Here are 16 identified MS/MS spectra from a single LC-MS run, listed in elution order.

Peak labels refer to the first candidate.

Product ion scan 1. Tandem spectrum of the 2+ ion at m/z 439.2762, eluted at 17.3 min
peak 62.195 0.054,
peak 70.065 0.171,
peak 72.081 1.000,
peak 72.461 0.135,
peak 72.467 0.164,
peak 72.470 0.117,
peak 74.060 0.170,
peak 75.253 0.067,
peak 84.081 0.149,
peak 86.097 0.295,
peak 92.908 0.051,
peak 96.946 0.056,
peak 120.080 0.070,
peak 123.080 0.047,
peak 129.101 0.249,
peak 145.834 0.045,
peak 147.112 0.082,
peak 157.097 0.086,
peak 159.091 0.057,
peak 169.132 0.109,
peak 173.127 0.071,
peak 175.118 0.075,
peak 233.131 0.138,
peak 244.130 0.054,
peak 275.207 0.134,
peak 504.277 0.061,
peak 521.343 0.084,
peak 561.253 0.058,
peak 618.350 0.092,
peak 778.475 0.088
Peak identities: imm(V) 72.081, imm(K-NH3) 84.081, imm(L/I) 86.097, imm(F) 120.080, a2 129.101, y1 147.112, b2 157.097, b3 244.130, y2 275.207, b5 504.277, y4 521.343, y7 778.475
Peptide matches:
#1 VGSLFVKK, very high, 99%

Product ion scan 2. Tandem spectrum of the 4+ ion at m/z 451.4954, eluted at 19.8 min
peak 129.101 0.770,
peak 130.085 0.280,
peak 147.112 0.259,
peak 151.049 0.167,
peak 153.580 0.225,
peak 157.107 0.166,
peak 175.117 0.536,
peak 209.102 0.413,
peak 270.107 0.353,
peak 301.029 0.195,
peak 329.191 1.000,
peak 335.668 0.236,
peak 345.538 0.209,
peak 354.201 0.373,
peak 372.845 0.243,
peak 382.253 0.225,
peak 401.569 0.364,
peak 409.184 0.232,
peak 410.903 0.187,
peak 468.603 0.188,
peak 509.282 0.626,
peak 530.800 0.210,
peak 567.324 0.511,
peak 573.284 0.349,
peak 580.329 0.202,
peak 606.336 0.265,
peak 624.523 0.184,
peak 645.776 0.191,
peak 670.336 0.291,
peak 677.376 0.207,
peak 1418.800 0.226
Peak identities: y1-H2O 157.107, y1 175.117, int. PGD 270.107, y3 329.191, y6^2 335.668, b3 382.253, b12^3 410.903, y5-CH4SO 509.282, b11^2 567.324, y5 573.284, y6-CH4SO 606.336, y6 670.336
Peptide matches:
#1 RPKPSKPGDVAPPM(ox)PGR, high, 90%

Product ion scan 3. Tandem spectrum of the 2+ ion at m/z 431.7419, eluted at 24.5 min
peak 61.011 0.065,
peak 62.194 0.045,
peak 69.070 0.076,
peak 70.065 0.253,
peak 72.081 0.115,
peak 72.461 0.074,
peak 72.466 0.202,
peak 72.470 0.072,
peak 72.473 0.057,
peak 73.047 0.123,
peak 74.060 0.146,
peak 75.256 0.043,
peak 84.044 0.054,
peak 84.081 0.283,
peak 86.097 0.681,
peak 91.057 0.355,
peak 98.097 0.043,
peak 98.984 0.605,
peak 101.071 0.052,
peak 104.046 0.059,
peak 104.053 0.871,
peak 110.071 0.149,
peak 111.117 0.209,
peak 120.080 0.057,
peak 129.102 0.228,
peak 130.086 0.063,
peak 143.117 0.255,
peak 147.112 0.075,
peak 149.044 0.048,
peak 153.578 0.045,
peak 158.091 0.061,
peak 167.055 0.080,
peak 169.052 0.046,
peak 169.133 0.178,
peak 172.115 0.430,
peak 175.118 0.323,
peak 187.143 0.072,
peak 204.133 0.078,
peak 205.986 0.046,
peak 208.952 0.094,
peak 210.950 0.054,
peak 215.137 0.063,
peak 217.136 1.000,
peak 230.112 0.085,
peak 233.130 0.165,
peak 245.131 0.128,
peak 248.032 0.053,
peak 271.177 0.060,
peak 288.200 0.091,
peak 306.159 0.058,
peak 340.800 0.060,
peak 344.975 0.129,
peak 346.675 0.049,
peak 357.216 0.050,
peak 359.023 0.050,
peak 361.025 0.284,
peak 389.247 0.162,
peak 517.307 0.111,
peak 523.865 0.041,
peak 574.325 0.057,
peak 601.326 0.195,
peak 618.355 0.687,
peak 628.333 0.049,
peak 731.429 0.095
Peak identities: imm(T) 74.060, imm(Q-NH3) 84.044, imm(L/I) 86.097, imm(Q) 101.071, imm(M) 104.053, y1-NH3 158.091, y1 175.118, int. LT-CO 187.143, int. LT 215.137, a2 217.136, int. TQ 230.112, b2 245.131, y2-NH3 271.177, y2 288.200, y6-H2O^2 357.216, y3 389.247, y4 517.307, y5-NH3 601.326, y5 618.355
Peptide matches:
#1 MLTQTLR, very high, 99%

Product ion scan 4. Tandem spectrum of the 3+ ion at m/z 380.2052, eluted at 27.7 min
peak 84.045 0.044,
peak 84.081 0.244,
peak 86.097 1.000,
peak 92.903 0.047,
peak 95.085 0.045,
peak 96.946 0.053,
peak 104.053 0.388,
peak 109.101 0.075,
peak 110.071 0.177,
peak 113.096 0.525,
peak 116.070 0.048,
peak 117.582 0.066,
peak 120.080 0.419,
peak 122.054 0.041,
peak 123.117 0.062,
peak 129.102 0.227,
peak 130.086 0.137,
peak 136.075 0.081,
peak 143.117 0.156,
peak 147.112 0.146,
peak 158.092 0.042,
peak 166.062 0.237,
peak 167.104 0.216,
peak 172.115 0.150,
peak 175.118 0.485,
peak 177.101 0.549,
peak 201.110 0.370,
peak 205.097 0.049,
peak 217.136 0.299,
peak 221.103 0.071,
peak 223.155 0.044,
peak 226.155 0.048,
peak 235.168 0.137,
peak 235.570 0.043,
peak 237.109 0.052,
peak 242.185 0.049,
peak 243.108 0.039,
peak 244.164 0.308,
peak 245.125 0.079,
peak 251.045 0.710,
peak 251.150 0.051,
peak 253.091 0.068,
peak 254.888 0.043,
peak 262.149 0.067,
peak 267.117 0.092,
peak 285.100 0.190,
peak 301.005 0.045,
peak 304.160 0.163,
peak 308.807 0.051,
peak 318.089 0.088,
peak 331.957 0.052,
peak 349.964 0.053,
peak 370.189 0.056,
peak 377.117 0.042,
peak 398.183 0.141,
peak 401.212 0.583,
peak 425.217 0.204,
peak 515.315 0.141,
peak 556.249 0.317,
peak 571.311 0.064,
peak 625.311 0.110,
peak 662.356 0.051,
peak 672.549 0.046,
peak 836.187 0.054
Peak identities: imm(E-H2O) 84.045, imm(L/I) 86.097, imm(M) 104.053, imm(H) 110.071, y1-NH3 158.092, y1 175.118, y3^2 201.110, b2-CH4SO 221.103, b2 285.100, y2 304.160, a3 370.189, b3 398.183, y3 401.212, y5 571.311, b6 625.311
Peptide matches:
#1 M(ox)HIVAGLPER, very high, 99%

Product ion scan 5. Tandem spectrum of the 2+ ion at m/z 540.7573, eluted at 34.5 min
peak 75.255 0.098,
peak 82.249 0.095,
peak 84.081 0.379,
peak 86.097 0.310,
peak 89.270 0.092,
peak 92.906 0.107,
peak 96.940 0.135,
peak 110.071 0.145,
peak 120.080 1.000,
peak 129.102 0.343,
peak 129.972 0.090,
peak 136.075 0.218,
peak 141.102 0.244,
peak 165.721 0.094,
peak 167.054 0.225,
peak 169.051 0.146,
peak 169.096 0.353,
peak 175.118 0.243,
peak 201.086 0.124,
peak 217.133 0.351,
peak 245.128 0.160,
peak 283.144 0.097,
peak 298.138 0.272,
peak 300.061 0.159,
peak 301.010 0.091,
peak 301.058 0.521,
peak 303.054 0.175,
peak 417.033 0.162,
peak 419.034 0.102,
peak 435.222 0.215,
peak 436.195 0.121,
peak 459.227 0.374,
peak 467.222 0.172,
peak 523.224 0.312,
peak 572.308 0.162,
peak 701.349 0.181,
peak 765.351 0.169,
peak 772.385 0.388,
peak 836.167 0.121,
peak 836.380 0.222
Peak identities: imm(L/I) 86.097, imm(F) 120.080, y1 175.118, a2 217.133, b2 245.128, int. PAE 298.138, y9-CH4SO^2 435.222, y4 436.195, y5-CH4SO 459.227, y9^2 467.222, y5 523.224, y6-CH4SO 572.308, y7-CH4SO 701.349, y7 765.351, y8-CH4SO 772.385, y8 836.380
Peptide matches:
#1 FPAELSGGM(ox)R, very high, 99%

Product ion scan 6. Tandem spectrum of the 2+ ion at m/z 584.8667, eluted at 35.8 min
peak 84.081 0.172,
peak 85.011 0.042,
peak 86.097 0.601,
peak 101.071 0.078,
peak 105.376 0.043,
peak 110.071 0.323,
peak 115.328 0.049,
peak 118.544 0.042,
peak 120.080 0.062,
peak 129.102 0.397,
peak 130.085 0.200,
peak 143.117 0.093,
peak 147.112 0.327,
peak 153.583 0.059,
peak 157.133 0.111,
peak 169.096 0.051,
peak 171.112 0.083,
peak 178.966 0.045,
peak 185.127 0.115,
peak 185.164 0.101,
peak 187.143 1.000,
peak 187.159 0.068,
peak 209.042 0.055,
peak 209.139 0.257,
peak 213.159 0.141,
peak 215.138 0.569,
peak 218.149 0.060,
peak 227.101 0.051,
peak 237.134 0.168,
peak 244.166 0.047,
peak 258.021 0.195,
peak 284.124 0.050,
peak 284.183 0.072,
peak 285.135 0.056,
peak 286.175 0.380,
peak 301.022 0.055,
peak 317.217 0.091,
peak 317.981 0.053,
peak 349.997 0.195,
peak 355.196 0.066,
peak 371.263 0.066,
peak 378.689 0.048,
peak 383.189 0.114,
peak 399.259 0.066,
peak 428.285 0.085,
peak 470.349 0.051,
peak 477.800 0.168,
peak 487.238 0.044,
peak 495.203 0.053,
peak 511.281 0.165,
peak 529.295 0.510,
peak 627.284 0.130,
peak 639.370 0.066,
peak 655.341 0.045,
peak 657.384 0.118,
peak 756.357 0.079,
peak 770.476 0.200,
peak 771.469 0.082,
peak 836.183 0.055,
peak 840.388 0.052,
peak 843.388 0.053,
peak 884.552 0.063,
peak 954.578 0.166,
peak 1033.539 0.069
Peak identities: imm(K-NH3) 84.081, imm(L/I) 86.097, y1-H2O 129.102, y1-NH3 130.085, int. AV-CO 143.117, y1 147.112, int. LA-CO 157.133, int. AV 171.112, int. LA 185.127, a2 187.143, b2 215.138, int. PDA 284.124, b3 286.175, y3 317.217, a4 371.263, int. PDAV 383.189, b4 399.259, y9^2 477.800, y5-H2O 511.281, y5 529.295, y6 657.384, y7 770.476
Peptide matches:
#1 TLAIIKPDAVK, very high, 99%

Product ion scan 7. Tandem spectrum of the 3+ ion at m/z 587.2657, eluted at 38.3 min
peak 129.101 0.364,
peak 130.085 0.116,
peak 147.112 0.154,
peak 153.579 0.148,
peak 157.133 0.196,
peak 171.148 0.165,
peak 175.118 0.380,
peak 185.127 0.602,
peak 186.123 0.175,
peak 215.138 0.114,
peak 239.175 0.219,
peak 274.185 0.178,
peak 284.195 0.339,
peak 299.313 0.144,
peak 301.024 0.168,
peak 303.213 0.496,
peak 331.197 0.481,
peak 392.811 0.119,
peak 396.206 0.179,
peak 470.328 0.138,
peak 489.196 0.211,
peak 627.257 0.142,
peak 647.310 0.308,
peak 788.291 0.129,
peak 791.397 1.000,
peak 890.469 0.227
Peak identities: y1-H2O 129.101, y1-NH3 130.085, y1 147.112, y3 331.197, b6 627.257, y6 647.310
Peptide matches:
#1 HLM(ox)GGDC(cam)LNVGC(cam)VPSK, high, 90%

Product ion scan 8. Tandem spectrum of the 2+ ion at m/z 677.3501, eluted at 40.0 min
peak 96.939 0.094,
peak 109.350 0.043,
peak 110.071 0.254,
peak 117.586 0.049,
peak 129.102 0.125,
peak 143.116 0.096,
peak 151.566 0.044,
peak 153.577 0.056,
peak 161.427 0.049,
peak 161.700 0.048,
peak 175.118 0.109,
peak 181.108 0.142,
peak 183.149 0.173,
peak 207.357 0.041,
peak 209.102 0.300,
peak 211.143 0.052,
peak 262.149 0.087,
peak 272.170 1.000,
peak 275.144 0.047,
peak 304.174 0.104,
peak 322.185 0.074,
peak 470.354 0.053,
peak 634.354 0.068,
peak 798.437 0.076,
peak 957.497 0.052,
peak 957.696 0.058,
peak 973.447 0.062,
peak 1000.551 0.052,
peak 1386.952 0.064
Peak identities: imm(H) 110.071, y1 175.118, a2 181.108, b2 209.102, y2 272.170, b3-H2O 304.174, b3 322.185
Peptide matches:
#1 HAIASLGM(ox)IGDPR, high, 90%

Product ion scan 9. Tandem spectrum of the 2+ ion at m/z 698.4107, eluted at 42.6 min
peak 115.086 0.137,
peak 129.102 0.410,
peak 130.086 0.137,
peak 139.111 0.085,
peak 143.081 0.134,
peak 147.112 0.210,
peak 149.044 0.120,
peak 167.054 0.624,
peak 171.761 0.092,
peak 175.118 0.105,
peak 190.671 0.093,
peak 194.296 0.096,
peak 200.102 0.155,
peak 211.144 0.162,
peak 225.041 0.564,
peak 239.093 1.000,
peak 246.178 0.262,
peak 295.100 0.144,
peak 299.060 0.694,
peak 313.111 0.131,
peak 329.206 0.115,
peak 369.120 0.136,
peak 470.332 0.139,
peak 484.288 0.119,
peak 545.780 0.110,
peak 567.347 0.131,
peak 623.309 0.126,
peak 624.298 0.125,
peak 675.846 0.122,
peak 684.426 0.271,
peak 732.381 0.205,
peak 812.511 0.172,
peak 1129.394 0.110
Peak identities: a2 115.086, y1-H2O 129.102, y1-NH3 130.086, b2 143.081, y1 147.112, y2 246.178, y6 684.426, y7 812.511
Peptide matches:
#1 AAIDNVKPIVEVK, high, 90%

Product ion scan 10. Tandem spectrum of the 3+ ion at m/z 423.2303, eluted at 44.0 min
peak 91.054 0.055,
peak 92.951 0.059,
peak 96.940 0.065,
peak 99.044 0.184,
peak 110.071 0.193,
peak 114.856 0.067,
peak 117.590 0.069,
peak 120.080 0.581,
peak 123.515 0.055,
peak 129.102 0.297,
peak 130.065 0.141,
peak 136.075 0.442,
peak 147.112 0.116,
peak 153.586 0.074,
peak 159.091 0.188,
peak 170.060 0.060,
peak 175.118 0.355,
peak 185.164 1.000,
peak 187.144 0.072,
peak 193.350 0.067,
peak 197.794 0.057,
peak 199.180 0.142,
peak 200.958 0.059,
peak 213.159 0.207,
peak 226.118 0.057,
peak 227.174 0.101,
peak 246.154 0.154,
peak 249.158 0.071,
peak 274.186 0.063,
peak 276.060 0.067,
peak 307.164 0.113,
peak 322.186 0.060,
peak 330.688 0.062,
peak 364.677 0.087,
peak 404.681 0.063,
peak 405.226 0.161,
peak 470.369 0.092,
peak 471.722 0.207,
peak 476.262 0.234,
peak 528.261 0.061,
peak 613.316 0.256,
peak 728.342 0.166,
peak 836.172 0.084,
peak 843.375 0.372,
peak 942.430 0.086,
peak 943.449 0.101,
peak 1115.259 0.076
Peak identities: imm(H) 110.071, y1 175.118, a2 185.164, int. LL-CO 199.180, b2 213.159, int. LL 227.174, y2 274.186, y5^2 307.164, y6^2 364.677, y3 405.226, y8^2 471.722, y4 476.262, y9^2 528.261, y5 613.316, y6 728.342, y7 843.375, y8 942.430
Peptide matches:
#1 VLLVDDHAMVR, very high, 99%

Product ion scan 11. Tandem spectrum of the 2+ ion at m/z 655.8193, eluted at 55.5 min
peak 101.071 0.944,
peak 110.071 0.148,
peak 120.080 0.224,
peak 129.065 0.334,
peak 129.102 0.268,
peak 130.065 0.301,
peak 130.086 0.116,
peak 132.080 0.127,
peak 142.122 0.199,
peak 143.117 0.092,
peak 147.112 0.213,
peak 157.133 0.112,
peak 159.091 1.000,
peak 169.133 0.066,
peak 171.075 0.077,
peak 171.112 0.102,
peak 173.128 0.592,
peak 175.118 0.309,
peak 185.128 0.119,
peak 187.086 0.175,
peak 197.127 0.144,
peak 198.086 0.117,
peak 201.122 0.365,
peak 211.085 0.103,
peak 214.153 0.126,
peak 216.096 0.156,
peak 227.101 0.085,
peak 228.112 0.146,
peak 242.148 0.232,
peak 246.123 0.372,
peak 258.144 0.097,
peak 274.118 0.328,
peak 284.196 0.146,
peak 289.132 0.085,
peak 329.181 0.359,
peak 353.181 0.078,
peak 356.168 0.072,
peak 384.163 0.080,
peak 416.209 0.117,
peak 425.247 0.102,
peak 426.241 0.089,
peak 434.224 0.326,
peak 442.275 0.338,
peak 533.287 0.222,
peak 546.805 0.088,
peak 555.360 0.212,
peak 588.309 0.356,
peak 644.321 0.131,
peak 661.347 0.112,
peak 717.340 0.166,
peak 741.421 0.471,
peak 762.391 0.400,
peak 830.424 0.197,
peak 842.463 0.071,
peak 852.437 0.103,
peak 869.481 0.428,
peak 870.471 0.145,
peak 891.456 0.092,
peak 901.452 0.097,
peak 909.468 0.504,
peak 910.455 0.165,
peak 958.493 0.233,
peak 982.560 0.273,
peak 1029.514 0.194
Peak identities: a2 101.071, imm(F) 120.080, b2 129.065, y1-H2O 129.102, y1-NH3 130.086, y1 147.112, imm(W) 159.091, b3-H2O 198.086, b3 216.096, y2-H2O 258.144, int. TQV 329.181, b4-H2O 384.163, y4-H2O 416.209, y4 434.224, y5 533.287, y6-NH3 644.321, y6 661.347, y7 762.391, y8-H2O 891.456, y8 909.468
Peptide matches:
#1 GASWFTQVGTEK, very high, 99%

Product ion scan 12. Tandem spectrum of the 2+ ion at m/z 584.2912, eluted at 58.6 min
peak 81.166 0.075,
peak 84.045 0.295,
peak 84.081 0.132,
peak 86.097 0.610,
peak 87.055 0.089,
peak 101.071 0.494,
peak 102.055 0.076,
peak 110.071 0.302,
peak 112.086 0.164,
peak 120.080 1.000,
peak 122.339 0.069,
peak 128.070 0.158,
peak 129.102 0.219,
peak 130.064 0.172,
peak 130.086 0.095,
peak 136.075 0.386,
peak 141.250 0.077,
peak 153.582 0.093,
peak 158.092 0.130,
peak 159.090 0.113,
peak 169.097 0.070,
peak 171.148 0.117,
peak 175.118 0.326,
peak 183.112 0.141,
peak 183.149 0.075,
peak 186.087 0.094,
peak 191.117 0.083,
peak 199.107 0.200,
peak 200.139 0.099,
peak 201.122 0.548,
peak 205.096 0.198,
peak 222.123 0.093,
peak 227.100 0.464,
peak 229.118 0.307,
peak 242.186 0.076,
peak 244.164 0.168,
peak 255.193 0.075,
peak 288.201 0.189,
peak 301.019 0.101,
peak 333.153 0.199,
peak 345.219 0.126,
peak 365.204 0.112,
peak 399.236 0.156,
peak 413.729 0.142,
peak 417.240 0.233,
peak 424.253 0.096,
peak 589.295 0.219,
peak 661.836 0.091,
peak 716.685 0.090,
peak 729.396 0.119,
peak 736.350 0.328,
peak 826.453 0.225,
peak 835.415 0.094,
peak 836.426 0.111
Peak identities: imm(E-H2O) 84.045, imm(L/I) 86.097, imm(Q) 101.071, imm(E) 102.055, imm(R-NH3) 112.086, imm(F) 120.080, y1-NH3 158.092, y1 175.118, b2 205.096, y2 288.201, b3 333.153, y3-H2O 399.236, y3 417.240, y5 589.295, y6 736.350, y7 835.415
Peptide matches:
#1 FGQVFGDELR, very high, 99%

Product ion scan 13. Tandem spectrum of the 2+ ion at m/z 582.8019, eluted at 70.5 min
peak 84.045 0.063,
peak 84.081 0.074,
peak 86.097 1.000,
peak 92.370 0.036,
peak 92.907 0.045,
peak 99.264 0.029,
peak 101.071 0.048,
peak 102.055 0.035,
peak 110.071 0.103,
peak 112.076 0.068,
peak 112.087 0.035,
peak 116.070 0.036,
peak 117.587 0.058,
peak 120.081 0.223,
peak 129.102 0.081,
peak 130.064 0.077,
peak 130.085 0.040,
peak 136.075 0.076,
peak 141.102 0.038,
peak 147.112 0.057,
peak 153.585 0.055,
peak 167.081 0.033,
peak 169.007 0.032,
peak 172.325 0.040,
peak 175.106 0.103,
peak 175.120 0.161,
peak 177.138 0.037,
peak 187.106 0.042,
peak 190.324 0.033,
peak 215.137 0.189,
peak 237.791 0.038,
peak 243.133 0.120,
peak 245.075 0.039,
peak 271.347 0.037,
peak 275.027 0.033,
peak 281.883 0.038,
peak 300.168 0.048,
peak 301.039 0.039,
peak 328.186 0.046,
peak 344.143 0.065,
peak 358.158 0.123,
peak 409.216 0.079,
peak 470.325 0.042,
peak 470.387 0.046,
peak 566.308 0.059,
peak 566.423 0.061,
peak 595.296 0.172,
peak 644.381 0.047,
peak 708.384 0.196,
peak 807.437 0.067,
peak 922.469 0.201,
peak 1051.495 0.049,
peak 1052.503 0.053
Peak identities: imm(E-H2O) 84.045, imm(L/I) 86.097, imm(E) 102.055, imm(R-NH3) 112.087, imm(Y) 136.075, y1 175.120, a2 215.137, b2 243.133, int. ED 245.075, int. LW 300.168, int. DVL 328.186, int. EDV 344.143, b3 358.158, y3 409.216, y4 595.296, y5 708.384, y6 807.437, y7 922.469, y8 1051.495, y8+i 1052.503
Peptide matches:
#1 IEDVLWAYR, very high, 99%

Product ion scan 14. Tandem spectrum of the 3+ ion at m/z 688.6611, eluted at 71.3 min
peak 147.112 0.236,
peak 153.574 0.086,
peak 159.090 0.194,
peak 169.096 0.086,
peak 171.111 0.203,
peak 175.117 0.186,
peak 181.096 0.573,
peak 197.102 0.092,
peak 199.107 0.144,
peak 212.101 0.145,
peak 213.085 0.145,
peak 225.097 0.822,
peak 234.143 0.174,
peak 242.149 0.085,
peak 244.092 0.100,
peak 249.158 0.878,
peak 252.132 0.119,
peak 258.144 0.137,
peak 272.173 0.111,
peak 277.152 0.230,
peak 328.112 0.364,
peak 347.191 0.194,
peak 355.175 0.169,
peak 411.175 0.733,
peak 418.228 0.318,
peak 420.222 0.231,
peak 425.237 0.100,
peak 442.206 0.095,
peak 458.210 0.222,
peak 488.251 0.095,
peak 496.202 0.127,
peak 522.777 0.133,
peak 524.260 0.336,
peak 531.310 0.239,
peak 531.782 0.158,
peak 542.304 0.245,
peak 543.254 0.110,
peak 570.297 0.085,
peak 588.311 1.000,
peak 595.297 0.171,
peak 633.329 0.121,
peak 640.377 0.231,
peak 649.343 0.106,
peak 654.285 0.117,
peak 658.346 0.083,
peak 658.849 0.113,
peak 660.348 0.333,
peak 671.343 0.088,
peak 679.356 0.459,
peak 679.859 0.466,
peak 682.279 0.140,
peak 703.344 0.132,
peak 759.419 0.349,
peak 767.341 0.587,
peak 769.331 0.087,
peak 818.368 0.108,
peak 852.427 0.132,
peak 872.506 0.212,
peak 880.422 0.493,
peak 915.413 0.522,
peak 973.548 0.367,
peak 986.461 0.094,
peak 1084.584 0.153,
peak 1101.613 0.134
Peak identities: y1 147.112, imm(W) 159.090, int. AP 169.096, int. PT-CO 171.111, int. PT-H2O 181.096, a2 197.102, int. PT 199.107, int. PD 213.085, b2 225.097, y2 234.143, int. IAG 242.149, int. AGD 244.092, int. PDD 328.112, int. PAW 355.175, b3 411.175, y3 420.222, int. PAWS 442.206, y8^2 458.210, int. PDDPA 496.202, b4 524.260, y5-H2O 570.297, y5 588.311, b5 595.297, int. PDDPAW 682.279, y6 703.344, b7 767.341, y7 818.368, a8 852.427, b8 880.422, y8 915.413, y9 986.461
Peptide matches:
#1 SHWIAGDLPTAPDDPAWSK, very high, 99%

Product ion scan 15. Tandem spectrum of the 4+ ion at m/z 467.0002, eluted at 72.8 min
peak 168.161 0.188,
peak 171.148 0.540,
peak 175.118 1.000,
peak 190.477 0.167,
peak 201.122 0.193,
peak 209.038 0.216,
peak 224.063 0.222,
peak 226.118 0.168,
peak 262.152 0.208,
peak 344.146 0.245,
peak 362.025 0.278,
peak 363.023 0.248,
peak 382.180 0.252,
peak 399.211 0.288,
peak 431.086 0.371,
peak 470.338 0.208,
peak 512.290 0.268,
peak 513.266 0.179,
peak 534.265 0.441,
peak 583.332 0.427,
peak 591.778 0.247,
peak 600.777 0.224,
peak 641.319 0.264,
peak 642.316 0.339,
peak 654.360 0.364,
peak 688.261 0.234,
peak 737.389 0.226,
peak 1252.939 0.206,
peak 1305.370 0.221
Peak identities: y1 175.118, y2 262.152, b3-H2O 382.180, y3 399.211, y4 512.290, b4 513.266, y5 583.332, b5 642.316, y6 654.360, b6-H2O 737.389
Peptide matches:
#1 ENRIELLDDLAALHSR, high, 90%

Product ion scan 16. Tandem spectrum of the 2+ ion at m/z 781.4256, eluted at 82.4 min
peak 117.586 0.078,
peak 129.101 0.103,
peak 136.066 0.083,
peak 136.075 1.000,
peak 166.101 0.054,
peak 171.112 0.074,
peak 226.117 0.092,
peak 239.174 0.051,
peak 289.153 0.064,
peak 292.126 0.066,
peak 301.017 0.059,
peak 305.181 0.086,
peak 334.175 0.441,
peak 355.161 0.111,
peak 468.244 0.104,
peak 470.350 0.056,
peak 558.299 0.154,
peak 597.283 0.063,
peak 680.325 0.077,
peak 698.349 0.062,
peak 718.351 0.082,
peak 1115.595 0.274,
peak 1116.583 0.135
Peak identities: y1-H2O 129.101, imm(Y) 136.075, b2 171.112, int. PQ 226.117, y3 305.181, b3 334.175, int. PQE 355.161, int. LPQE 468.244, y10^2 558.299, int. PQELE 597.283, y10 1115.595
Peptide matches:
#1 IGYLPQELETITGK, high, 90%

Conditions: Biological source: Nitrospira moscoviensis. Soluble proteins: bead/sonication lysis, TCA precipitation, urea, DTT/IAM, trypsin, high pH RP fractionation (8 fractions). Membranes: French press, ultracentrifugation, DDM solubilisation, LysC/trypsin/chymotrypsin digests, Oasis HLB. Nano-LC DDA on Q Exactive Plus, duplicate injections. Experimental condition: run type: fraction series; strain: M-1; genome: NZ_CP011801.1; material: cells; medium: NOB mineral salts medium with nitrite; setting: membrane bioreactor, steady state; extract: soluble protein fraction, high pH reversed-phase fractionated; fraction: high pH fraction 5. Protein cleavage by trypsin.